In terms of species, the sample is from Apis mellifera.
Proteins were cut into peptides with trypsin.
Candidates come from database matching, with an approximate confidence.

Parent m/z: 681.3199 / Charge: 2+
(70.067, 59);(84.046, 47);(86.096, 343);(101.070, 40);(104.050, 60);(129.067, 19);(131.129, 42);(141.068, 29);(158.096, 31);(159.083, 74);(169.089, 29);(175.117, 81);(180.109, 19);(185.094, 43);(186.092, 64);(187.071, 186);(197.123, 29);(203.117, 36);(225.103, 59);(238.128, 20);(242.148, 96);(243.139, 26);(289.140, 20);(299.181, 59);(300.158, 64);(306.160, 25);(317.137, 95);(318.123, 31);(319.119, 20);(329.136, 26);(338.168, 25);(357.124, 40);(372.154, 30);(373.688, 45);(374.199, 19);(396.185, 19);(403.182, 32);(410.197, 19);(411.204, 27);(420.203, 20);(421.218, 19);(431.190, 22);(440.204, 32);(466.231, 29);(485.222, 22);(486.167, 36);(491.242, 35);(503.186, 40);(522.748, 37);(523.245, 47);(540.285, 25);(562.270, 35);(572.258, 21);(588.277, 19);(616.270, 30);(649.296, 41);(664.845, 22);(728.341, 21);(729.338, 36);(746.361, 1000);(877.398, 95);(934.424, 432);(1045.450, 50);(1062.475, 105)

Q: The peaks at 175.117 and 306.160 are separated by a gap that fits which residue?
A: The gap is 131.043, which matches methionine (M), residue mass 131.040.

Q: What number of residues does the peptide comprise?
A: 13 residues long.

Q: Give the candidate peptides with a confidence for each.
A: GEIQGMPSAANMR, 0.99

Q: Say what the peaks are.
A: 70.067 = Imm-P, 84.046 = Imm-E-H2O, 86.096 = Imm-L/I, 101.070 = Imm-Q, 104.050 = Imm-M, 158.096 = y1-NH3, 159.083 = a2, 175.117 = y1, 185.094 = internal PS, 187.071 = b2, 242.148 = internal IQ, 289.140 = y2-NH3, 300.158 = b3, 306.160 = y2, 373.688 = y7++, 403.182 = y3-NH3, 410.197 = b4-H2O, 420.203 = y3, 485.222 = b5, 491.242 = y4, 522.748 = y10-H2O++, 523.245 = y10-NH3++, 562.270 = y5, 588.277 = y11++, 616.270 = b6, 649.296 = y6, 728.341 = y7-H2O, 729.338 = y7-NH3, 746.361 = y7, 877.398 = y8, 934.424 = y9, 1045.450 = y10-NH3, 1062.475 = y10

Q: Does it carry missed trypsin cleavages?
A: No, none.

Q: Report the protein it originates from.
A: CRISP/Allergen/PR-1 (LOC107964911, A0A7M7IJI5), residues 59 to 71; the same sequence is also encoded elsewhere (other genes: 1).

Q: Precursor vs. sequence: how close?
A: Since the calculated m/z is 681.3187, the error works out to +1.8 ppm.

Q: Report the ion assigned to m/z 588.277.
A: mz=588.277; ion=y11++; description=the last 11 residues (IQGMPSAANMR), charge 2+